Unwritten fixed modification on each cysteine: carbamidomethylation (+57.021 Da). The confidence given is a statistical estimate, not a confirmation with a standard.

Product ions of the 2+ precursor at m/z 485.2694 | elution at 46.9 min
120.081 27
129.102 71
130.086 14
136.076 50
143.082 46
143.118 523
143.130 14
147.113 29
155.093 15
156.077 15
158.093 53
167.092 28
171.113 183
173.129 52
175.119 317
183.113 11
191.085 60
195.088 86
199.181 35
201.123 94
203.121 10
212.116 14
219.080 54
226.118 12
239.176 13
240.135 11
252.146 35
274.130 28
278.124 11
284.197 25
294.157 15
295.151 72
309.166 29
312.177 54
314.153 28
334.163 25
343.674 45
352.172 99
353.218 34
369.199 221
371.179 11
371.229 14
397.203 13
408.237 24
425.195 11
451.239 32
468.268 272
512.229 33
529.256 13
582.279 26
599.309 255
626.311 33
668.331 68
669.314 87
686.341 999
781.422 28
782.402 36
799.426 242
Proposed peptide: GLISMVGHR (prob. 0.99)
Calculated mass: 968.5226 Da; Precursor mass error: +1.7 ppm; Backbone bonds with an ion: 7 of 8; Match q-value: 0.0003; Order taken from the database: G1-L2
Ions assigned:
120.081 27 unknown
129.102 71 unknown
130.086 14 unknown
136.076 50 unknown
143.082 46 unknown
143.118 523 a2
143.130 14 unknown
147.113 29 unknown
155.093 15 unknown
156.077 15 unknown
158.093 53 y1-NH3
167.092 28 internal-GH-CO
171.113 183 b2
173.129 52 internal-IS-CO
175.119 317 y1
183.113 11 internal-IS-H2O
191.085 60 internal-SM-CO
195.088 86 internal-GH
199.181 35 unknown
201.123 94 internal-IS
203.121 10 unknown
212.116 14 unknown
219.080 54 internal-SM
226.118 12 unknown
239.176 13 unknown
240.135 11 unknown
252.146 35 unknown
274.130 28 unknown
278.124 11 unknown
284.197 25 b3
294.157 15 internal-VGH
295.151 72 y2-NH3
309.166 29 unknown
312.177 54 y2
314.153 28 unknown
334.163 25 unknown
343.674 45 y6 2+
352.172 99 y3-NH3
353.218 34 b4-H2O
369.199 221 y3
371.179 11 unknown
371.229 14 b4
397.203 13 unknown
408.237 24 unknown
425.195 11 internal-MVGH
451.239 32 y4-NH3
468.268 272 y4
512.229 33 unknown
529.256 13 unknown
582.279 26 y5-NH3
599.309 255 y5
626.311 33 unknown
668.331 68 y6-H2O
669.314 87 y6-NH3
686.341 999 y6
781.422 28 unknown
782.402 36 y7-NH3
799.426 242 y7

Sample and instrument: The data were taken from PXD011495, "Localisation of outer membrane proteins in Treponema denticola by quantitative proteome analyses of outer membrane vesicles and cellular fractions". Derived from Treponema denticola ATCC 35405. Conditions of this sample: strain: ATCC 35405. Protease for the digest: trypsin. Peptides were fragmented with HCD and the spectra were recorded on Q Exactive.